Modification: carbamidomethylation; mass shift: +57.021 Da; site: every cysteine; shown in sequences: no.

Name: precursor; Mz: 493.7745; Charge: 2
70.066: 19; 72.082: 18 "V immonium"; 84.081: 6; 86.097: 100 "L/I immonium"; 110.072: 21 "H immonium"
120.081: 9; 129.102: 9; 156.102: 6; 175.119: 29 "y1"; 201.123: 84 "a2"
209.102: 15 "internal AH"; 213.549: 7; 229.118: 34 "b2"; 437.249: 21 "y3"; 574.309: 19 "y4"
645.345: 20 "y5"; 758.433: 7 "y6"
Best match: DIIAHYVR
How sure: firm
PTMs: none
Precursor mass error: -0.1 ppm
Intensity explained: 87%
Cleavages seen: 5 of 7
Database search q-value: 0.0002
Measured neutral mass: 985.534 Da
Order not fixed by the main ion series: D1-I2, Y6-V7

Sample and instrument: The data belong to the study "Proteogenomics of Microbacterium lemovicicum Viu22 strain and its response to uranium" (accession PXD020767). The material is from Microbacterium sp. LEw-1055. Peptides were produced with trypsin as the protease. Measurements were performed with Q Exactive HF as the instrument.